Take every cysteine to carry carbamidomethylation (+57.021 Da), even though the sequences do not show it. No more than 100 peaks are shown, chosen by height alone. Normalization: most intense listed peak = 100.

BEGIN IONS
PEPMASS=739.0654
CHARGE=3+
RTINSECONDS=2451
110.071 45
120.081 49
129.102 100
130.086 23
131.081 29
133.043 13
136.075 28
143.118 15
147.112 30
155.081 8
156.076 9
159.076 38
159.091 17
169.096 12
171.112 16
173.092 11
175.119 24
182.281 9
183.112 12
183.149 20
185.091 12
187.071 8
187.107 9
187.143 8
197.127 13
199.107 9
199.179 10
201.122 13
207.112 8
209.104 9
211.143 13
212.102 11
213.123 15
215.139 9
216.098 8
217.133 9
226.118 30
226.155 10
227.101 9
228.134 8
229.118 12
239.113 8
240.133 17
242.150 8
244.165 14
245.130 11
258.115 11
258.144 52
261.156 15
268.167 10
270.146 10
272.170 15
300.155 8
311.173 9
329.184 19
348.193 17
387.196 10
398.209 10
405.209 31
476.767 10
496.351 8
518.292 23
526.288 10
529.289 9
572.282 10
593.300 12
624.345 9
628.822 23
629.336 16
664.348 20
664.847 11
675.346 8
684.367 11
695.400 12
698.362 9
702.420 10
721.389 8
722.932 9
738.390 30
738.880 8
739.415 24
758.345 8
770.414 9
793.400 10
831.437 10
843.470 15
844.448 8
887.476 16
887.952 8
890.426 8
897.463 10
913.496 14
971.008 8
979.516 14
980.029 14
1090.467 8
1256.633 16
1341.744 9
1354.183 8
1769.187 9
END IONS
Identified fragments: 147.112 (y1 +K), 261.156 (y2 +N), 131.081 (y2 2+), 348.193 (y3 +S), 405.209 (y4 +G), 518.292 (y5 +I), 702.420 (y7 +AL), 887.476 (y17 2+), 979.516 (y19 2+ +AL), 159.076 (b2 +SA), 258.144 (b3 +V), 329.184 (b4 +A), 529.289 (b6 +LS), 843.470 (b9 +SRA), 526.288 (b11 2+ +HA), 129.102 (y1-H2O), 130.086 (y1-NH3), 387.196 (y4-H2O), 913.496 (y9-NH3), 971.008 (y19-NH3 2+), 240.133 (b3-H2O), 311.173 (b4-H2O), 684.367 (b14-NH3 2+), 897.463 (b18-NH3 2+), 242.150 (int. AVA), 300.155 (int. VEA), 110.071 (imm(H)), 120.081 (imm(F))
ID: SAVALSSRAHAFSVEALIGSNK
Reliability: secure, 99%
Not ruled out: none
Modified residues: none
Formula: C96H159N29O31
Calculated monoisotopic mass: 2214.1757 Da
Matched intensity: 42%
Bonds covered: 13 of 21
Order taken from the database: S1-A2, S7-A9, H10-A11, F12-E15, A16-L17

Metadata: Recorded for this sample: run type: standard. Fragmented using HCD. No biological sample was used; the peptides were synthesised.